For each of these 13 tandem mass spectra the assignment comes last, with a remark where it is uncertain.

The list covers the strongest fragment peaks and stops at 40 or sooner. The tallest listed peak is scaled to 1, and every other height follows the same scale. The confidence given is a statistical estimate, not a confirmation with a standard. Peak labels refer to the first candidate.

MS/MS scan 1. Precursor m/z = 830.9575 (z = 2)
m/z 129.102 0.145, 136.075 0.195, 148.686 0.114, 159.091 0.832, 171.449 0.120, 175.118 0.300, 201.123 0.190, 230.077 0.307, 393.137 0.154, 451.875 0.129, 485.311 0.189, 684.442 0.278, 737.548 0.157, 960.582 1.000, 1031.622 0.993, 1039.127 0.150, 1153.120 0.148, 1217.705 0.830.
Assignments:
| m/z | ion |
|---|---|
| 175.12 | y1 |
| 684.44 | y6 |
| 960.58 | y8 |
| 1031.62 | y9 |
| 1217.71 | y10 |
| 201.12 | a2 |
| 136.08 | immonium Y |
| 159.09 | immonium W |
Leading candidate: VESGAWAYLSPLVLR
Certainty: 90%
Other possibilities: none found
Measured neutral mass: 1659.900 Da

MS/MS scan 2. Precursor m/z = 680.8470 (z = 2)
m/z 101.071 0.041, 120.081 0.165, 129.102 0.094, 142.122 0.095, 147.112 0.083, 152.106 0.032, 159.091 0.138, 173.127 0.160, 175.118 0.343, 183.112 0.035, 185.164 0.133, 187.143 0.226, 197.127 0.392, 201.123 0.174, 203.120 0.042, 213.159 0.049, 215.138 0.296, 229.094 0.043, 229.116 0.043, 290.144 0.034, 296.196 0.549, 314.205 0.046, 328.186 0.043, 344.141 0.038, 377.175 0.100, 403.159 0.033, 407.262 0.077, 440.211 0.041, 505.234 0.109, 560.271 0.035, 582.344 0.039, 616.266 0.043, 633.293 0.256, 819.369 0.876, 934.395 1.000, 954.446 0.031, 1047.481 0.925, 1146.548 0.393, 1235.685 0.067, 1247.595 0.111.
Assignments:
| m/z | ion |
|---|---|
| 175.12 | y1 |
| 290.14 | y2 |
| 377.18 | y3 |
| 505.23 | y4 |
| 633.29 | y5 |
| 819.37 | y6 |
| 934.40 | y7 |
| 1047.48 | y8 |
| 1146.55 | y9 |
| 1247.60 | y10 |
| 215.14 | b2 |
| 314.21 | b3 |
| 616.27 | y5-NH3 |
| 197.13 | b2-H2O |
| 296.20 | b3-H2O |
| 187.14 | a2 |
| 173.13 | TV-CO internal |
| 183.11 | TV-H2O internal |
| 185.16 | VL-CO internal |
| 201.12 | TV internal |
| 213.16 | VL internal |
| 229.12 | LD internal |
| 328.19 | VLD internal |
| 101.07 | immonium Q |
| 159.09 | immonium W |
Leading candidate: LTVLDWQQSDR
Certainty: 99%
Other possibilities: none found
Measured neutral mass: 1359.679 Da

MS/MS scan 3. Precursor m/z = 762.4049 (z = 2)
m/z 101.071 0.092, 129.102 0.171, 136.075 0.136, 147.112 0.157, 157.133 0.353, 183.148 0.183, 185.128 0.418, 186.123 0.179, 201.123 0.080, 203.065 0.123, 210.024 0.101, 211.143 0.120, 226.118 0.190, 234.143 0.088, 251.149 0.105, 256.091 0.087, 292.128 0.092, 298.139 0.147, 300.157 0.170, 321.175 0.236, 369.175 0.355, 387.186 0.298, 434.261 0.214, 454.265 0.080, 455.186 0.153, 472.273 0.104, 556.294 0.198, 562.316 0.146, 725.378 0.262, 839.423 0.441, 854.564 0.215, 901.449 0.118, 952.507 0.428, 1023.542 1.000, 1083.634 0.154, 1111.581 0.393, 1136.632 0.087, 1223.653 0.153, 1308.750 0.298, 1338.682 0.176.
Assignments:
| m/z | ion |
|---|---|
| 901.45 | y8 |
| 1111.58 | y10 |
| 556.29 | y10²⁺ |
| 101.07 | immonium Q |
Leading candidate: AMPLPLNDVAQAQR
Certainty: 60%
Other possibilities: none found
Measured neutral mass: 1522.795 Da

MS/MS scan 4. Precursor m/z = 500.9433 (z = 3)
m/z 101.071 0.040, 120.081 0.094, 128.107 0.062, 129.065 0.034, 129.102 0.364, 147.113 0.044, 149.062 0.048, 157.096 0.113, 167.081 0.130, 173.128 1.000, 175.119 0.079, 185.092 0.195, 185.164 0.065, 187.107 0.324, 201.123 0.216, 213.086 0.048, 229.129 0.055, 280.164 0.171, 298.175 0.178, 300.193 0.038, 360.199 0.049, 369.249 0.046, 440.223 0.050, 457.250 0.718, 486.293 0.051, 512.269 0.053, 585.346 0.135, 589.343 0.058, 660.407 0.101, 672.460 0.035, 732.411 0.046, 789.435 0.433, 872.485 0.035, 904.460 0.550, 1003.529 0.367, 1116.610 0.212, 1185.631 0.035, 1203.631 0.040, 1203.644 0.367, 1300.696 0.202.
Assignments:
| m/z | ion |
|---|---|
| 175.12 | y1 |
| 360.20 | y3 |
| 457.25 | y4 |
| 229.13 | y4²⁺ |
| 585.35 | y5 |
| 732.41 | y6 |
| 789.44 | y7 |
| 904.46 | y8 |
| 1003.53 | y9 |
| 1116.61 | y10 |
| 1203.64 | y11 |
| 1300.70 | y12 |
| 201.12 | b2 |
| 298.18 | b3 |
| 440.22 | y4-NH3 |
| 1185.63 | y11-H2O |
| 280.16 | b3-H2O |
| 173.13 | a2 |
| 157.10 | PS-CO internal |
| 167.08 | PS-H2O internal |
| 185.09 | PS internal |
| 300.19 | SLV internal |
| 512.27 | PSLVD internal |
| 101.07 | immonium Q |
| 120.08 | immonium F |
Leading candidate: SIPSLVDGFKPGQR
Certainty: 99%
Other possibilities: none found
Measured neutral mass: 1499.808 Da

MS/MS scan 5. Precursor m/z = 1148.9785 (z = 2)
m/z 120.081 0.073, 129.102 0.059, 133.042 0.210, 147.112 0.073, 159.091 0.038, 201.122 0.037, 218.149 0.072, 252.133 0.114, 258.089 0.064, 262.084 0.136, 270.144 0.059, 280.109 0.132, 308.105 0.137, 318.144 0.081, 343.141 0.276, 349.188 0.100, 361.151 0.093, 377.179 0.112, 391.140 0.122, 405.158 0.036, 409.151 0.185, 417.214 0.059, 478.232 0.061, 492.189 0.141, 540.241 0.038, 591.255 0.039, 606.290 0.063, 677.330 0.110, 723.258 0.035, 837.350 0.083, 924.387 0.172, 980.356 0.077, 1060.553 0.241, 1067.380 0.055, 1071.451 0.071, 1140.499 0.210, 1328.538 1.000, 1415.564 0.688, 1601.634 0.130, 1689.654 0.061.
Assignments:
| m/z | ion |
|---|---|
| 147.11 | y1 |
| 218.15 | y2 |
| 349.19 | y3 |
| 478.23 | y4 |
| 606.29 | y5 |
| 677.33 | y6 |
| 837.35 | y7 |
| 924.39 | y8 |
| 1071.45 | y9 |
| 1328.54 | y11 |
| 1415.56 | y12 |
| 1601.63 | y13 |
| 201.12 | b2 |
| 361.15 | b3 |
| 129.10 | y1-H2O |
| 343.14 | b3-H2O |
| 591.26 | b5-H2O |
| 258.09 | PC[Carbamidomethyl] internal |
| 262.08 | TC[Carbamidomethyl] internal |
| 280.11 | C[Carbamidomethyl]F-CO internal |
| 308.11 | C[Carbamidomethyl]F internal |
| 391.14 | TC[Carbamidomethyl]F-H2O internal |
| 405.16 | PC[Carbamidomethyl]F internal |
| 409.15 | TC[Carbamidomethyl]F internal |
| 492.19 | SPC[Carbamidomethyl]F internal |
| 723.26 | PC[Carbamidomethyl]FSC[Carbamidomethyl]A internal |
| 120.08 | immonium F |
| 133.04 | immonium C(cam) |
| 159.09 | immonium W |
Leading candidate: VTC[Carbamidomethyl]FTSWSPC[Carbamidomethyl]FSC[Carbamidomethyl]AQEMAK
Certainty: 99%
Other possibilities: none found
Measured neutral mass: 2295.942 Da

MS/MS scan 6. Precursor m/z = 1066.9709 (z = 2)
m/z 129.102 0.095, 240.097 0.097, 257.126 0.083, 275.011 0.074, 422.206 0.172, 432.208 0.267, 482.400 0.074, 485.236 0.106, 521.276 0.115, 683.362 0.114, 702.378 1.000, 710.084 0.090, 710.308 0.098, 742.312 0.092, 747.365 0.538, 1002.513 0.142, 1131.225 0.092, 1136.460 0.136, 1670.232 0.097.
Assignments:
| m/z | ion |
|---|---|
| 422.21 | y3 |
| 521.28 | y4 |
| 747.37 | y6 |
| 1136.46 | y10 |
| 485.24 | b5 |
| 129.10 | a2 |
Leading candidate: GVAEQQQQQGC[Carbamidomethyl]GDPEVM[Oxidation]QK
Certainty: 90%
Other possibilities: none found
Measured neutral mass: 2131.927 Da

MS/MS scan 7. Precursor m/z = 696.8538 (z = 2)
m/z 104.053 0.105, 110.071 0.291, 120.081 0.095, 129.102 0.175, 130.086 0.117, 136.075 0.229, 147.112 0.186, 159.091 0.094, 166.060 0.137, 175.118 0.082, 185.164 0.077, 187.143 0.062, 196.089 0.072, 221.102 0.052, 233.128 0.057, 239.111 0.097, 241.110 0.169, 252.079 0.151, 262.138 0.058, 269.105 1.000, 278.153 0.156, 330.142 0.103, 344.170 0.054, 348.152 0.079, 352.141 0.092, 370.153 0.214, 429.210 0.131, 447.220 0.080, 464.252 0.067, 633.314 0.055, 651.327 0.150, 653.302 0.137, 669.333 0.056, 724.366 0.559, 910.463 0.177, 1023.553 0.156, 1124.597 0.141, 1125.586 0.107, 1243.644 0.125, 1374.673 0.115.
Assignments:
| m/z | ion |
|---|---|
| 147.11 | y1 |
| 278.15 | y2 |
| 464.25 | y4 |
| 724.37 | y6 |
| 910.46 | y8 |
| 1023.55 | y9 |
| 1124.60 | y10 |
| 269.11 | b2 |
| 370.15 | b3 |
| 669.33 | b6 |
| 129.10 | y1-H2O |
| 130.09 | y1-NH3 |
| 1243.64 | y11-H2O |
| 352.14 | b3-H2O |
| 651.33 | b6-H2O |
| 241.11 | a2 |
| 221.10 | HT-H2O internal |
| 239.11 | HT internal |
| 330.14 | PYS-H2O internal |
| 348.15 | PYS internal |
| 447.22 | SVPY internal |
| 104.05 | immonium M |
| 110.07 | immonium H |
| 136.08 | immonium Y |
Leading candidate: MHTISVPYSVMK
Certainty: 99%
Other possibilities: none found
Measured neutral mass: 1391.693 Da

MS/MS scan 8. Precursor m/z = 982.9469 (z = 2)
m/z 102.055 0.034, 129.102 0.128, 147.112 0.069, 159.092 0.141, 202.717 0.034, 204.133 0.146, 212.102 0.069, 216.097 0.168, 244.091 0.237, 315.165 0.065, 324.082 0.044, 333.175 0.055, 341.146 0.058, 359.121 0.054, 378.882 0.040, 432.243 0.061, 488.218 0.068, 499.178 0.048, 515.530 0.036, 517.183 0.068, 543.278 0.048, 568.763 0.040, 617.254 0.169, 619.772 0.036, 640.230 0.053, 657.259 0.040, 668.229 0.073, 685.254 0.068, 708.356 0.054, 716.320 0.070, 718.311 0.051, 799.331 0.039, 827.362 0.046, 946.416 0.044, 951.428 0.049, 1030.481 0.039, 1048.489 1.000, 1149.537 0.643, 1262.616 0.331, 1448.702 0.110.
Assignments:
| m/z | ion |
|---|---|
| 147.11 | y1 |
| 204.13 | y2 |
| 333.18 | y3 |
| 432.24 | y4 |
| 708.36 | y6 |
| 1048.49 | y9 |
| 1149.54 | y10 |
| 1262.62 | y11 |
| 1448.70 | y12 |
| 244.09 | b2 |
| 359.12 | b3 |
| 517.18 | b5 |
| 129.10 | y1-H2O |
| 315.17 | y3-H2O |
| 543.28 | y5-H2O |
| 1030.48 | y9-H2O |
| 499.18 | b5-H2O |
| 685.25 | b6-H2O |
| 216.10 | a2 |
| 212.10 | PN internal |
| 341.15 | PNE internal |
| 617.25 | PNEFE internal |
| 716.32 | PNEFEV internal |
| 102.06 | immonium E |
| 159.09 | immonium W |
Leading candidate: NEDGTWLTPNEFEVEGK
Certainty: 99%
Other possibilities: none found
Measured neutral mass: 1963.879 Da

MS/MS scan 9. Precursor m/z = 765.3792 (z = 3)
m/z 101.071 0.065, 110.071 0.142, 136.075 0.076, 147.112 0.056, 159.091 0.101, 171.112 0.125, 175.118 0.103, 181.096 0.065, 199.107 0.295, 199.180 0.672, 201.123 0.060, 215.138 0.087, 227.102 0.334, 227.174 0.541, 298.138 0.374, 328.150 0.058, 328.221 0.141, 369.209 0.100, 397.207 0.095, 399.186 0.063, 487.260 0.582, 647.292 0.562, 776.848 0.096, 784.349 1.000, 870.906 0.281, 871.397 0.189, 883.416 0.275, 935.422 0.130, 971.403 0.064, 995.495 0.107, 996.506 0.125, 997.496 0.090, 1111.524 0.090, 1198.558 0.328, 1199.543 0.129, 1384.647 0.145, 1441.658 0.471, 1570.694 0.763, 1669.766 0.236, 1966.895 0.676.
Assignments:
| m/z | ion |
|---|---|
| 175.12 | y1 |
| 487.26 | y4 |
| 647.29 | y5 |
| 784.35 | y6 |
| 883.42 | y7 |
| 996.51 | y8 |
| 1111.52 | y9 |
| 1198.56 | y10 |
| 1384.65 | y11 |
| 1441.66 | y12 |
| 1570.69 | y13 |
| 1669.77 | y14 |
| 870.91 | y15²⁺ |
| 935.42 | y16²⁺ |
| 1966.90 | y17 |
| 227.17 | b2 |
| 328.22 | b3 |
| 776.85 | y13-H2O²⁺ |
| 199.18 | a2 |
| 171.11 | AV internal |
| 181.10 | TP-H2O internal |
| 199.11 | TP internal |
| 215.14 | LT internal |
| 227.10 | PE internal |
| 298.14 | PEA internal |
| 328.15 | TPE internal |
| 397.21 | PEAV internal |
| 399.19 | TPEA internal |
| 101.07 | immonium Q |
| 110.07 | immonium H |
| 159.09 | immonium W |
Leading candidate: LLTPEAVEGWSDLVHC[Carbamidomethyl]PSQR
Certainty: 99%
Other possibilities: none found
Measured neutral mass: 2293.116 Da

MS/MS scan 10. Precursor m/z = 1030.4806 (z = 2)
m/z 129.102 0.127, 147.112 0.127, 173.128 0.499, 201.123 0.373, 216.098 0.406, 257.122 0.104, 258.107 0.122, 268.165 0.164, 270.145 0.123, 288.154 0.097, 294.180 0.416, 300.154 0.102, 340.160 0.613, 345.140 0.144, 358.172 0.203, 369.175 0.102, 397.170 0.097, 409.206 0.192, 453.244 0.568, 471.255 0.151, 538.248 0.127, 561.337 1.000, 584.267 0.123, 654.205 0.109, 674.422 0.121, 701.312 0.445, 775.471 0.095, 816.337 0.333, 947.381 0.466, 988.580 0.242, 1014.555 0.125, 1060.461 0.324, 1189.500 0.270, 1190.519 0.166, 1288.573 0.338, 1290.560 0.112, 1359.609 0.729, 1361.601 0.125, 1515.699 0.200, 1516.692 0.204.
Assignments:
| m/z | ion |
|---|---|
| 147.11 | y1 |
| 294.18 | y2 |
| 409.21 | y3 |
| 538.25 | y4 |
| 701.31 | y5 |
| 816.34 | y6 |
| 947.38 | y7 |
| 1060.46 | y8 |
| 1189.50 | y9 |
| 1288.57 | y10 |
| 1359.61 | y11 |
| 1515.70 | y13 |
| 201.12 | b2 |
| 288.15 | b3 |
| 129.10 | y1-H2O |
| 270.15 | b3-H2O |
| 584.27 | b6-H2O |
| 173.13 | a2 |
| 216.10 | SQ internal |
| 258.11 | QE internal |
| 300.15 | AVE internal |
| 345.14 | SQE internal |
| 1516.69 | y13 13C |
Leading candidate: SLSQEGVAVEIMDYEDFK
Certainty: 99%
Other possibilities: none found
Measured neutral mass: 2058.947 Da

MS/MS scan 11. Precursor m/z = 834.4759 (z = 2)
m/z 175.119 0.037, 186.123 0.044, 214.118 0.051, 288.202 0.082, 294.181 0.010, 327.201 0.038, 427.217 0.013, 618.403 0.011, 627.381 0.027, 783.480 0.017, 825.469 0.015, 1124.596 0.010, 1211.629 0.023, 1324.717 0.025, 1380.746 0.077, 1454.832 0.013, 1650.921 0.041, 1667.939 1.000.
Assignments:
| m/z | ion |
|---|---|
| 175.12 | y1 |
| 288.20 | y2 |
| 627.38 | y5 |
| 783.48 | y6 |
| 1454.83 | y13 |
| 214.12 | b2 |
| 327.20 | b3 |
| 1380.75 | b13 |
| 1124.60 | y10-NH3 |
| 1211.63 | y11-NH3 |
| 1324.72 | y12-NH3 |
| 186.12 | a2 |
| 825.47 | p-H2O²⁺ |
| 1667.94 | p |
Leading candidate: NVIISSAAERPLEIR
Certainty: 90%
Other possibilities: none found
Measured neutral mass: 1666.937 Da

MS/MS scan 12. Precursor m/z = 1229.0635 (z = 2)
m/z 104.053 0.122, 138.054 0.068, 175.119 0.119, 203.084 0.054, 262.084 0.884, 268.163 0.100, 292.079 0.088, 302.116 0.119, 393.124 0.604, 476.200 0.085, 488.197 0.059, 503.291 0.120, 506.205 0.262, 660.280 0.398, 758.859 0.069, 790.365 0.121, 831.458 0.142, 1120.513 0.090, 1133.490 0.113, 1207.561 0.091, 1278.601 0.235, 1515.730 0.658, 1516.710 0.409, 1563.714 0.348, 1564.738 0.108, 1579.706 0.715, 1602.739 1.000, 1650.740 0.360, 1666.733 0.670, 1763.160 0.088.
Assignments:
| m/z | ion |
|---|---|
| 175.12 | y1 |
| 503.29 | y4 |
| 831.46 | y7 |
| 1207.56 | y10 |
| 1278.60 | y11 |
| 1579.71 | y14 |
| 790.37 | y14²⁺ |
| 1666.73 | y15 |
| 262.08 | b2 |
| 393.12 | b3 |
| 506.21 | b4 |
| 1602.74 | y15-CH4SO |
| 488.20 | b4-H2O |
| 660.28 | b6-H2O |
| 292.08 | C[Carbamidomethyl]M internal |
| 302.12 | PGM[Oxidation] internal |
| 476.20 | C[Carbamidomethyl]MIA internal |
| 104.05 | immonium M |
Leading candidate: TC[Carbamidomethyl]MIATISPGM[Oxidation]ASC[Carbamidomethyl]ENTLNTLR
Certainty: 90%
Other possibilities: none found
Measured neutral mass: 2456.112 Da

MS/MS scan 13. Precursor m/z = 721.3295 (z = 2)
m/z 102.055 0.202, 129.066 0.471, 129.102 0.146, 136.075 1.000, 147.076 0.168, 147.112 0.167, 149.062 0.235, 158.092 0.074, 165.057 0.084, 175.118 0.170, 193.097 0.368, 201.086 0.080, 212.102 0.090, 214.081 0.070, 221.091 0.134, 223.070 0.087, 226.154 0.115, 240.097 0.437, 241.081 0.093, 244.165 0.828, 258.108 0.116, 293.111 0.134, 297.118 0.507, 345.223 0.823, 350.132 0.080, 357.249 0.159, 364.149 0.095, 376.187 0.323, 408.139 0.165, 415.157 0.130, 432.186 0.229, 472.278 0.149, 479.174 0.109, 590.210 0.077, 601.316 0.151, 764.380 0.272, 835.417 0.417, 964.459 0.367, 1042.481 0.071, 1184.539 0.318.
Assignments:
| m/z | ion |
|---|---|
| 147.11 | y1 |
| 244.17 | y2 |
| 357.25 | y3 |
| 472.28 | y4 |
| 601.32 | y5 |
| 764.38 | y6 |
| 835.42 | y7 |
| 964.46 | y8 |
| 1184.54 | y10 |
| 258.11 | b2 |
| 129.10 | y1-H2O |
| 226.15 | y2-H2O |
| 240.10 | b2-H2O |
| 241.08 | b2-NH3 |
| 297.12 | b3-H2O |
| 590.21 | b5-NH3 |
| 102.06 | a1 |
| 193.10 | GY-CO internal |
| 201.09 | EA internal |
| 221.09 | GY internal |
| 293.11 | YE internal |
| 350.13 | GYE internal |
| 364.15 | YEA internal |
| 408.14 | YED internal |
| 479.17 | AYED internal |
| 136.08 | immonium Y |
Leading candidate: EQGYEAYEDLPK
Certainty: 99%
Other possibilities: none found
Measured neutral mass: 1440.644 Da

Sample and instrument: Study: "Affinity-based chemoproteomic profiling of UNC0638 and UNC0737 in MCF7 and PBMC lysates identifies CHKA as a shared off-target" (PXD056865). Sample from Homo sapiens. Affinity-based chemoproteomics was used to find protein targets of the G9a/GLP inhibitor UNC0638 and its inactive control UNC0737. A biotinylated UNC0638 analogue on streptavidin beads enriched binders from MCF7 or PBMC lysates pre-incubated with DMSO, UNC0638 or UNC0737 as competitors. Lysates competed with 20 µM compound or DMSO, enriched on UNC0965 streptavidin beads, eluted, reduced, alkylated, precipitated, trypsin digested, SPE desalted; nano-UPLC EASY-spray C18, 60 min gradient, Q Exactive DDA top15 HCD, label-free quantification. The peptides come from proteins digested with trypsin. Recorded on Q Exactive. These are deconvoluted peaks, so an ion of higher charge, the precursor included, can appear at its 1+ m/z.